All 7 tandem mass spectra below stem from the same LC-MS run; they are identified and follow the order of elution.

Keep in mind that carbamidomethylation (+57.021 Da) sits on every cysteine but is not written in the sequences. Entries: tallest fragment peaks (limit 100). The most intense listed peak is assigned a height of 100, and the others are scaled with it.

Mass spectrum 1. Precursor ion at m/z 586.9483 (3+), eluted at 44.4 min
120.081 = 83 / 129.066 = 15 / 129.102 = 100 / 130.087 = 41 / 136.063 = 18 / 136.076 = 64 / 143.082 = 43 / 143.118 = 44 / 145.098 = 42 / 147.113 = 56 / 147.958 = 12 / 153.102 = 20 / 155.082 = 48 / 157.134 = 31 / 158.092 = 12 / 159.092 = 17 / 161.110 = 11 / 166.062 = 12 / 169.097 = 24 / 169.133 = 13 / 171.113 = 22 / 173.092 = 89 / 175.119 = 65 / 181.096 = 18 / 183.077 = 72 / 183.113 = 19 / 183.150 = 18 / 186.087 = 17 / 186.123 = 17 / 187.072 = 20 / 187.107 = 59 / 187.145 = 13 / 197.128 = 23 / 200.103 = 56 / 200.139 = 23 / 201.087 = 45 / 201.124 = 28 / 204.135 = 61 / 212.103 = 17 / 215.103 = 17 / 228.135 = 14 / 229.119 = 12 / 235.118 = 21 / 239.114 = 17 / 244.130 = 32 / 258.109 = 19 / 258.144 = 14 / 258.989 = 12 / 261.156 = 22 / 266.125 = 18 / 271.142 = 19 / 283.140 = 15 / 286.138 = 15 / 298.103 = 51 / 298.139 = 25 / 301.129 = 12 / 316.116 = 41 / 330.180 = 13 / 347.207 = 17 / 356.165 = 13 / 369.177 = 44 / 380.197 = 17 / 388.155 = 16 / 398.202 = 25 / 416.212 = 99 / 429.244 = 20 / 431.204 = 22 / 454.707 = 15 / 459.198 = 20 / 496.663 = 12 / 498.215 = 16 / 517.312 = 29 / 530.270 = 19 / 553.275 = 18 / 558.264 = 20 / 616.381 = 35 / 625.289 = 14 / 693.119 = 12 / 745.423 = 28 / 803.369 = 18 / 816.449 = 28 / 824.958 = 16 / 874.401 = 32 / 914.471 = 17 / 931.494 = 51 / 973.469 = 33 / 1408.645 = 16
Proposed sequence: EADVTAAQVASYHPDGK (very strong, 99%)
Elemental formula: C75H115N21O28
Theoretical neutral mass: 1757.8220 Da
Explained intensity: 41%
Protein match: Uncharacterized protein (PMI0152, B4EU90)
Protein's organism: Proteus mirabilis
Residues whose order the peaks leave open: E1-A2, V4-Q8, S11-Y12, P14-D15
Fragment ions: 129.102 y(1)-H2O | 130.087 y(1)-NH3 | 136.076 Imm-Y | 147.113 y(1) | 173.092 a(2) | 183.077 b(2)-H2O | 186.123 y(2)-H2O | 187.107 y(2)-NH3 | 201.087 b(2) | 204.135 y(2) | 244.130 TAA internal | 258.144 VAS internal | 271.142 AAQ internal | 286.138 ADV internal | 298.103 b(3)-H2O | 316.116 b(3) | 398.202 y(4)-H2O | 416.212 y(4) | 459.198 ASYH internal | 498.215 b(5)-H2O | 553.275 y(5) | 803.369 y(7) | 874.401 y(8) | 973.469 y(9)

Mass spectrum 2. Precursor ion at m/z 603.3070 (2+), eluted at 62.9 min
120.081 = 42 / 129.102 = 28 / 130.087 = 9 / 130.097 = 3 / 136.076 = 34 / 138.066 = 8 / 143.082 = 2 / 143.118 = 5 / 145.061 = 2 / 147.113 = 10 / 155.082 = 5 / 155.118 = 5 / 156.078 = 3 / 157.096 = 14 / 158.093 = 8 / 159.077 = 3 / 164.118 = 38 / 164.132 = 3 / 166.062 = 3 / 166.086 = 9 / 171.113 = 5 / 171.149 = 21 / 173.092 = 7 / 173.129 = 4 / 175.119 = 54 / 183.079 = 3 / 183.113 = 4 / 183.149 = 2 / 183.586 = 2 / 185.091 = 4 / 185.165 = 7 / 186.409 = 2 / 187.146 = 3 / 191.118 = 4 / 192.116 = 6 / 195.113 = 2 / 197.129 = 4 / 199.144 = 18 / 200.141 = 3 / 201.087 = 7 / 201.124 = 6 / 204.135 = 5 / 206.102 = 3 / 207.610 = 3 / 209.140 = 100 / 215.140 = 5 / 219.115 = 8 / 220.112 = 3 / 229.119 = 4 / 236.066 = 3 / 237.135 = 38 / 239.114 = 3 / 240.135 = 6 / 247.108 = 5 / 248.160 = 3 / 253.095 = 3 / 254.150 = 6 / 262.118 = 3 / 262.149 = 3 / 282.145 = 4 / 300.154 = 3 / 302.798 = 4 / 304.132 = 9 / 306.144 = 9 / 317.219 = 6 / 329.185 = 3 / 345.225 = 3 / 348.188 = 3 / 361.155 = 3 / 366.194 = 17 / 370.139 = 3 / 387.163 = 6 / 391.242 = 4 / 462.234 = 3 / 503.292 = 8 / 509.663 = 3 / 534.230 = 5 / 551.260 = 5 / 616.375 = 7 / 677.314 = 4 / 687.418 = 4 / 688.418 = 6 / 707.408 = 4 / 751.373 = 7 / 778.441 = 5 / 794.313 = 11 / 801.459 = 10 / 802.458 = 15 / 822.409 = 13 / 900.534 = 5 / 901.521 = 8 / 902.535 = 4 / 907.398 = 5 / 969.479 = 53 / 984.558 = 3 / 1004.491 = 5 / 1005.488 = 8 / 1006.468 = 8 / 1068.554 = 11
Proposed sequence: HVFASLFNDR (very strong, 99%)
Elemental formula: C55H80N16O15
Theoretical neutral mass: 1204.5989 Da
Explained intensity: 41%
Protein match: Phosphoenolpyruvate synthase (ppsA, B4EX56)
Protein's organism: Proteus mirabilis
Residues whose order the peaks leave open: S5-L6, F7-D9
Fragment ions: 120.081 Imm-F | 158.093 y(1)-NH3 | 175.119 y(1) | 209.140 a(2) | 237.135 b(2) | 306.144 FAS internal | 366.194 b(3)-H2O | 387.163 y(3)-NH3 | 462.234 SLFN internal | 534.230 y(4)-NH3 | 551.260 y(4) | 751.373 y(6) | 822.409 y(7) | 969.479 y(8) | 1068.554 y(9)
Likely co-fragmented peptide: GVM[Oxidation]VNALGLASR, charge 2, m/z 602.33; its peaks: 157.096 b(2) | 262.149 y(2) | 304.132 b(3) | 503.292 y(5) | 616.375 y(6) | 687.418 y(7) | 801.459 y(8)

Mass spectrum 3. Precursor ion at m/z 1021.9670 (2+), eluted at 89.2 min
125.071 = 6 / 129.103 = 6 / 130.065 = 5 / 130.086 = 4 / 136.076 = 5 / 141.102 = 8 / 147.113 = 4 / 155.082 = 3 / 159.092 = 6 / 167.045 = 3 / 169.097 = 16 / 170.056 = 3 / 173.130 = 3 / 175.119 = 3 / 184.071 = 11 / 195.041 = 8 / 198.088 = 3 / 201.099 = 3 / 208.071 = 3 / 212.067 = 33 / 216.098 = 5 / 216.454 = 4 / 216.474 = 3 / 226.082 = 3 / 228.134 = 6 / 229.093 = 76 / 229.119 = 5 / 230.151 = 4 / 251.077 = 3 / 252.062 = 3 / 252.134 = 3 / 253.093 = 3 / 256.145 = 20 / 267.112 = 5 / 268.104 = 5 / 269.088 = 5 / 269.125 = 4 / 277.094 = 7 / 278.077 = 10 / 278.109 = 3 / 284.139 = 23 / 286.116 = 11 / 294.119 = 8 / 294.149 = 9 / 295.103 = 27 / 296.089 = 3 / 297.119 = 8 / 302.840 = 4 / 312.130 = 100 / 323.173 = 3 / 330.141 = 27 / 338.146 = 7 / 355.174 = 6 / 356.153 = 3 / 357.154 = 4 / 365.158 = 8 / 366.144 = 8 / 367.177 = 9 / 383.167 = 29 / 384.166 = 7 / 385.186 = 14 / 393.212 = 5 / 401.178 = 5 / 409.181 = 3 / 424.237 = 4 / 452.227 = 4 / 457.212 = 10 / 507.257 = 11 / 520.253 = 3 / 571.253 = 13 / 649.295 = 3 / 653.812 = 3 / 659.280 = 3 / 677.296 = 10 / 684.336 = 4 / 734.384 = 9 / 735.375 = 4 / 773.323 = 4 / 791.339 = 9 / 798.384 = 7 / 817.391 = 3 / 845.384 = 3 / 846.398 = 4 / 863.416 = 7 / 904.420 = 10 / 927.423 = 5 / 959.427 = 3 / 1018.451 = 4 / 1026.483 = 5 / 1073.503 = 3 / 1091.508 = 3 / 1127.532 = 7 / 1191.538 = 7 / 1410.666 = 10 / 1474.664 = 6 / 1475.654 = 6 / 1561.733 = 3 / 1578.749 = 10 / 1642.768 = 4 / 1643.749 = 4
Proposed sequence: NNTAPAPWTYENINYM[Oxidation]K (very strong, 99%)
Elemental formula: C91H131N23O29S
Theoretical neutral mass: 2041.9204 Da
Explained intensity: 65%
Protein match: Leucine--tRNA ligase (leuS, B4EV14)
Protein's organism: Proteus mirabilis
Residues whose order the peaks leave open: P5-A6, P7-W8, T9-Y10
Fragment ions: 129.103 y(1)-H2O | 130.086 y(1)-NH3 | 136.076 Imm-Y | 141.102 AP-CO internal | 147.113 y(1) | 159.092 Imm-W | 169.097 AP internal | 198.088 NT-H2O internal | 201.099 a(2) | 212.067 b(2)-NH3 | 216.098 NT internal | 228.134 NI internal | 229.093 b(2) | 230.151 y(2)-CH4SO | 256.145 PW-CO internal | 284.139 PW internal | 294.149 y(2) | 312.130 b(3)-H2O | 330.141 b(3) | 355.174 APW internal | 367.177 PWT-H2O internal | 383.167 b(4)-H2O | 385.186 PWT internal | 393.212 y(3)-CH4SO | 401.178 b(4) | 452.227 PAPW internal | 457.212 y(3) | 507.257 y(4)-CH4SO | 571.253 y(4) | 649.295 b(7)-NH3 | 677.296 PWTYE internal | 684.336 y(5) | 734.384 y(6)-CH4SO | 791.339 PWTYEN internal | 798.384 y(6) | 927.423 y(7) | 1026.483 y(8)-CH4SO | 1127.532 y(9)-CH4SO | 1191.538 y(9) | 1410.666 y(11)-CH4SO | 1474.664 y(11) | 1475.654 y(11)+i | 1642.768 y(13)

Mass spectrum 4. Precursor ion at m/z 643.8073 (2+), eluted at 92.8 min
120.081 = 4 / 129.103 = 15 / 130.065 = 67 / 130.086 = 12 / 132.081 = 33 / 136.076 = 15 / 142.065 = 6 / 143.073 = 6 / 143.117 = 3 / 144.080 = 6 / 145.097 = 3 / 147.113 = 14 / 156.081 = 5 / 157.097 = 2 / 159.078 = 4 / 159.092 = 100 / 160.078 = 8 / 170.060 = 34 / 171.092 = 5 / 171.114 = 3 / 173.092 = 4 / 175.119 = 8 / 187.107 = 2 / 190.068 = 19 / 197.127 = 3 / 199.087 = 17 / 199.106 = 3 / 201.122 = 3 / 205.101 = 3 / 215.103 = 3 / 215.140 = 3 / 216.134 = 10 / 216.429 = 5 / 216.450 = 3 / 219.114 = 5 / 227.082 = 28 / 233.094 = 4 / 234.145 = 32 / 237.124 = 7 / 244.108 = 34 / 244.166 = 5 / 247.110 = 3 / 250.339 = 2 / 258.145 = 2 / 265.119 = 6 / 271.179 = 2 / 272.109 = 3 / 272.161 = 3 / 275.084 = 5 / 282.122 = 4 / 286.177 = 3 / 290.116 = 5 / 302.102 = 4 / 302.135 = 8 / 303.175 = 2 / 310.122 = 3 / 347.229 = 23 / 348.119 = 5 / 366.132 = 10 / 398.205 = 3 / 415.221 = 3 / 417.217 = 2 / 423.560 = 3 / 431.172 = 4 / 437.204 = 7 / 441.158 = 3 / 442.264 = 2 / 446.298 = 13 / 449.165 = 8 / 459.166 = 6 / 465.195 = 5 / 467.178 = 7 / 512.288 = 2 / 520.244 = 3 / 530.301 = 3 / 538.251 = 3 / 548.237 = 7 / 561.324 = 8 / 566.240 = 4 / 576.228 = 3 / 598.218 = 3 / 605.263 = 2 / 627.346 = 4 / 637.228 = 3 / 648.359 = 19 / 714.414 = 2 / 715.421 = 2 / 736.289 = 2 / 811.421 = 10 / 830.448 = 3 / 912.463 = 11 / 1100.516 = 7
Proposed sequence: WGMTYSDVLSK (very strong, 99%)
Elemental formula: C58H87N13O18S
Theoretical neutral mass: 1285.6013 Da
Explained intensity: 45%
Protein match: Phage lipoprotein (PMI0518, B4EV51)
Protein's organism: Proteus mirabilis
Residues whose order the peaks leave open: W1-G2
Fragment ions: 129.103 y(1)-H2O | 130.086 y(1)-NH3 | 136.076 Imm-Y | 147.113 y(1) | 159.092 Imm-W | 216.134 y(2)-H2O | 234.145 y(2) | 244.108 b(2) | 272.109 GMT-H2O internal | 272.161 y(5)-H2O²⁺ | 290.116 GMT internal | 302.135 SDV internal | 347.229 y(3) | 348.119 YSD-H2O internal | 366.132 YSD internal | 415.221 SDVL internal | 446.298 y(4) | 465.195 YSDV internal | 467.178 TYSD internal | 561.324 y(5) | 648.359 y(6) | 811.421 y(7) | 912.463 y(8)

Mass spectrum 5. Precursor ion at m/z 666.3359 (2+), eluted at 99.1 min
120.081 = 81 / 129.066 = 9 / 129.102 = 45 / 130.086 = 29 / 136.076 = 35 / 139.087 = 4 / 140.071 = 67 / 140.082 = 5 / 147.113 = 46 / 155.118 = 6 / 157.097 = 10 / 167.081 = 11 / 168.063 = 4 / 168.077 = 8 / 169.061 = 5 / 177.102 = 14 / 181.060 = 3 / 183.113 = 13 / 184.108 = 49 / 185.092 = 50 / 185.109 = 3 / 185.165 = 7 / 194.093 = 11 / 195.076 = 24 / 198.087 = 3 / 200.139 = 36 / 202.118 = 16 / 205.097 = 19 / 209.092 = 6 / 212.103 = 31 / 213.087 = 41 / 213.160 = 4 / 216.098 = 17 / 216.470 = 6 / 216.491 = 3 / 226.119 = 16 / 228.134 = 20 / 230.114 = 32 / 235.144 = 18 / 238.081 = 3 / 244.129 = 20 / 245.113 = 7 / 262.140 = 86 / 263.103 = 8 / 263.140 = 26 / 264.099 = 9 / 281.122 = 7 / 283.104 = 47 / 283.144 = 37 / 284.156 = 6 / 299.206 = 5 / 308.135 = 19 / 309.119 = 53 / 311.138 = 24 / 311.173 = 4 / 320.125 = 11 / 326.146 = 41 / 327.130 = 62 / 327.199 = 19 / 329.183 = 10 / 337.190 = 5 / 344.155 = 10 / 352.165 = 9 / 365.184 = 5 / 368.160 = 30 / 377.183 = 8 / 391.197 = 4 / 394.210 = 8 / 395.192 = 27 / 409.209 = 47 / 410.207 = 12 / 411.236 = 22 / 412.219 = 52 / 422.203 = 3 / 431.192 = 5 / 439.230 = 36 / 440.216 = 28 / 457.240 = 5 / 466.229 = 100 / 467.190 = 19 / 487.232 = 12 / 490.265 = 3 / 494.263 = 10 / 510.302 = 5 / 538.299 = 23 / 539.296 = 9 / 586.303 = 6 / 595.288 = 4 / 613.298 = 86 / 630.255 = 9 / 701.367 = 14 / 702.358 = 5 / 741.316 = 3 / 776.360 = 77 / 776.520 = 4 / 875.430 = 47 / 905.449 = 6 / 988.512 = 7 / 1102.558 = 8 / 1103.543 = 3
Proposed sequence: QTNIVYFGFDK (very strong, 99%)
Elemental formula: C63H90N14O18
Theoretical neutral mass: 1330.6558 Da
Explained intensity: 67%
Protein match: Peptidoglycan-associated lipoprotein (pal, B4ESS5)
Protein's organism: Proteus mirabilis
Residues whose order the peaks leave open: Q1-T2
Fragment ions: 120.081 Imm-F | 129.102 y(1)-H2O | 130.086 y(1)-NH3 | 136.076 Imm-Y | 147.113 y(1) | 177.102 FG-CO internal | 185.165 IV-CO internal | 198.087 TN-H2O internal | 200.139 NI-CO internal | 202.118 a(2) | 205.097 FG internal | 212.103 b(2)-H2O | 213.087 b(2)-NH3 | 213.160 IV internal | 216.098 TN internal | 228.134 NI internal | 230.114 b(2) | 235.144 VY-CO internal | 244.129 y(2)-H2O | 245.113 y(2)-NH3 | 262.140 y(2) | 263.103 FD internal | 263.140 VY internal | 283.144 YF-CO internal | 311.138 YF internal | 311.173 TNI-H2O internal | 320.125 GFD internal | 326.146 b(3)-H2O | 327.130 b(3)-NH3 | 329.183 TNI internal | 344.155 b(3) | 352.165 FGF internal | 368.160 YFG internal | 391.197 y(3)-H2O | 409.209 y(3) | 410.207 VYF internal | 439.230 b(4)-H2O | 440.216 b(4)-NH3 | 457.240 b(4) | 466.229 y(4) | 467.190 FGFD internal | 490.265 NIVY internal | 538.299 b(5)-H2O | 595.288 y(5)-H2O | 613.298 y(5) | 701.367 b(6)-H2O | 776.360 y(6) | 875.430 y(7) | 905.449 b(8)-H2O | 988.512 y(8) | 1102.558 y(9)

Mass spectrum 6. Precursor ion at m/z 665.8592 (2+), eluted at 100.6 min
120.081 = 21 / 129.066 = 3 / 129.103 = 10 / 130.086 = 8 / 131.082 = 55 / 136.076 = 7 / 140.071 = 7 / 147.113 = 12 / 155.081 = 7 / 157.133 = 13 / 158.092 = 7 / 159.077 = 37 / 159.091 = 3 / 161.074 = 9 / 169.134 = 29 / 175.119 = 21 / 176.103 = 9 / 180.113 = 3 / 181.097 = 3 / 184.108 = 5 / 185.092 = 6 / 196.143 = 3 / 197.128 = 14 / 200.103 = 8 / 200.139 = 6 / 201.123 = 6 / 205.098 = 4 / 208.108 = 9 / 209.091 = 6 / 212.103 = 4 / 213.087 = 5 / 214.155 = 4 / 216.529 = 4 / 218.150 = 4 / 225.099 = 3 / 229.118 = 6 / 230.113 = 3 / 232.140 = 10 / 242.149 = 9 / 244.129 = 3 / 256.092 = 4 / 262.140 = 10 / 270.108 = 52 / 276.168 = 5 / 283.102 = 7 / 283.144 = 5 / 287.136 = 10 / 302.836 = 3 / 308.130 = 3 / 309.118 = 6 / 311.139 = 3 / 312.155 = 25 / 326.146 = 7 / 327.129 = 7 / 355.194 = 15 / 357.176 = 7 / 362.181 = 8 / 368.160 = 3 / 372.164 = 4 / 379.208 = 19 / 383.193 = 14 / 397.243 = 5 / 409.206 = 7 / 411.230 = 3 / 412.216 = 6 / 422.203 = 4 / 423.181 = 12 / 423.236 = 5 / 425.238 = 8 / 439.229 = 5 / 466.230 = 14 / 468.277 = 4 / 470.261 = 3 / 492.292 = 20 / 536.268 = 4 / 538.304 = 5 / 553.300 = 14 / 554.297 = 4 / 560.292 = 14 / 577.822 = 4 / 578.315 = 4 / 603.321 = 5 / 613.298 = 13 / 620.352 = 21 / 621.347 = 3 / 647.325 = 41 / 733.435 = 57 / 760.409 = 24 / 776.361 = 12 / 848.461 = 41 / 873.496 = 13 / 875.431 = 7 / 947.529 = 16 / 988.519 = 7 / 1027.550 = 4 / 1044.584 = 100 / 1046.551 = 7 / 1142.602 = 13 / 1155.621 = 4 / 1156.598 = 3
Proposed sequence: SAQPVDLQIFGR (very strong, 99%)
Elemental formula: C59H95N17O18
Theoretical neutral mass: 1329.7041 Da
Explained intensity: 58%
Protein match: Cell division protein ZapA (PMI2026, B4F0P4)
Protein's organism: Proteus mirabilis
Residues whose order the peaks leave open: S1-A2
Fragment ions: 120.081 Imm-F | 131.082 a(2) | 158.092 y(1)-NH3 | 159.077 b(2) | 169.134 PV-CO internal | 175.119 y(1) | 197.128 PV internal | 200.103 AQ internal | 201.123 DL-CO internal | 205.098 FG internal | 214.155 LQ-CO internal | 229.118 DL internal | 232.140 y(2) | 242.149 LQ internal | 270.108 b(3)-NH3 | 287.136 b(3) | 312.155 PVD internal | 357.176 DLQ internal | 362.181 y(3)-NH3 | 379.208 y(3) | 425.238 PVDL internal | 466.230 b(5)-NH3 | 470.261 DLQI internal | 492.292 y(4) | 553.300 PVDLQ internal | 577.822 y(10)-H2O²⁺ | 578.315 y(10)-NH3²⁺ | 603.321 y(5)-NH3 | 620.352 y(5) | 733.435 y(6) | 848.461 y(7) | 947.529 y(8) | 1027.550 y(9)-NH3 | 1044.584 y(9) | 1155.621 y(10)-NH3 | 1156.598 b(11)
Likely co-fragmented peptide: QTNIVYFGFDK, charge 2, m/z 666.34; its peaks: 147.113 y(1) | 230.113 b(2) | 262.140 y(2) | 409.206 y(3) | 613.298 y(5) | 776.361 y(6) | 875.431 y(7) | 988.519 y(8)

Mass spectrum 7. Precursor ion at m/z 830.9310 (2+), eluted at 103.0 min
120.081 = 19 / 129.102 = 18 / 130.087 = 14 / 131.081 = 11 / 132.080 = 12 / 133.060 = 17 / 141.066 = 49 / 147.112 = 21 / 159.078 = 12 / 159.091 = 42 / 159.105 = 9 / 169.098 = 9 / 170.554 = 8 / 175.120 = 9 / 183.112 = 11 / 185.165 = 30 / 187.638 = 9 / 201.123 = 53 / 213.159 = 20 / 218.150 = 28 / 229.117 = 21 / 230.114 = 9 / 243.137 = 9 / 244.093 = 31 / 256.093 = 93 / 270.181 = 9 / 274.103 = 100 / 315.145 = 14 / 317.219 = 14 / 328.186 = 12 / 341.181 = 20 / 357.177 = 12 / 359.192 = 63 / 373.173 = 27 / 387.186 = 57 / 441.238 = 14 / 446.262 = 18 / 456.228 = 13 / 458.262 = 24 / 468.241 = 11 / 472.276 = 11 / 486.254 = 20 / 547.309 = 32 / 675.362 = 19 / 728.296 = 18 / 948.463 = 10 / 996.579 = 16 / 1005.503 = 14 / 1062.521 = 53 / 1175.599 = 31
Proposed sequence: GTDIVLGGSWQTEVAK (very strong, 99%)
Elemental formula: C73H117N19O25
Theoretical neutral mass: 1659.8468 Da
Explained intensity: 77%
Protein match: Protein translocase subunit SecA (secA, B4F102)
Protein's organism: Proteus mirabilis
Residues whose order the peaks leave open: G1-T2, S9-W10
Fragment ions: 129.102 y(1)-H2O | 130.087 y(1)-NH3 | 131.081 a(2) | 141.066 b(2)-H2O | 147.112 y(1) | 159.078 b(2) | 159.091 Imm-W | 185.165 IV-CO internal | 201.123 y(2)-NH3 | 213.159 IV internal | 218.150 y(2) | 229.117 DI internal | 230.114 QT internal | 256.093 b(3)-H2O | 270.181 VLG internal | 274.103 b(3) | 315.145 WQ internal | 317.219 y(3) | 328.186 DIV internal | 359.192 a(4) | 387.186 b(4) | 446.262 y(4) | 458.262 a(5) | 468.241 b(5)-H2O | 486.254 b(5) | 547.309 y(5) | 675.362 y(6) | 948.463 y(8) | 1005.503 y(9) | 1062.521 y(10) | 1175.599 y(11)

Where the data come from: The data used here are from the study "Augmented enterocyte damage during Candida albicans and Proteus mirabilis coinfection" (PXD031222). Species in the dataset: Candida albicans and Proteus mirabilis HI4320. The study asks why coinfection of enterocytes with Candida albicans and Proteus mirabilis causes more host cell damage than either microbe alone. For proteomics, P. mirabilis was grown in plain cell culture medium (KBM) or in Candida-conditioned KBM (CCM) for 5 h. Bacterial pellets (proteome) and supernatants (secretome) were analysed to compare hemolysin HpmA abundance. The sample: strain: HI4320; medium: KBM cell culture medium; treatment: none (unconditioned medium); time: 5 h. Digestion was done with trypsin. What were the spectra measured on? Q Exactive HF.